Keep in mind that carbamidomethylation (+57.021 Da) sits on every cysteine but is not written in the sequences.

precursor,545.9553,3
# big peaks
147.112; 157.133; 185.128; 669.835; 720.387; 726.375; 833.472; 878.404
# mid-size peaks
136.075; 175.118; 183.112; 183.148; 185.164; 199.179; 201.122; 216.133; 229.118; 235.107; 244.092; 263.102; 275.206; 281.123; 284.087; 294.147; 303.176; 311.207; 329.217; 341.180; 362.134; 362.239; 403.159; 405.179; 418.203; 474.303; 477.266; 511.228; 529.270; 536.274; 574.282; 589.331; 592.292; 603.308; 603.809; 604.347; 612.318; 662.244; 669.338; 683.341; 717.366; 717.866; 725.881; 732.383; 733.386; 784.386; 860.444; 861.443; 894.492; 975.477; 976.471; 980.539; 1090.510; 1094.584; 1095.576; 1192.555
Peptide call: ALLDQN(deam)FIKDDSKK
Confidence: more likely than not
Other possibilities: ALLDQ(deam)NFIKDDSKK (less likely)
The site of the modification is ambiguous.
Observed mass: 1634.844 Da
Ion assignments, taking the likeliest candidate: 157.13 [a2+], 726.38 [y12++], 185.13 [b2+], 147.11 [y1+], 669.84 [y11++], 833.47 [y7+], 720.39 [y6+], 362.24 [y3+], 980.54 [y8+], 592.29 [y5+], 603.81 [y10-NH3++], 244.09 [internal-DQ], 201.12 [internal-LD-CO], 477.27 [y4+], 229.12 [internal-LD], 1095.58 [y9+], 717.87 [y12-NH3++], 612.32 [y10++], 574.28 [y5-H2O+], 263.10 [internal-N(deam)F], 603.31 [y10-H2O++], 216.13 [internal-SK], 275.21 [y2+], 717.37 [y12-H2O++], 235.11 [internal-N(deam)F-CO]

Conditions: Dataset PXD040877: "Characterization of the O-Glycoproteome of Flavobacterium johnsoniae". Sample source (organism): Flavobacterium johnsoniae UW101. Conditions of this sample: strain: UW101; material: soluble fraction; extract: SDS-PAGE gel bands, trypsin digest. Proteolysis was carried out with trypsin. The experiment used Orbitrap Fusion Lumos as its mass spectrometer.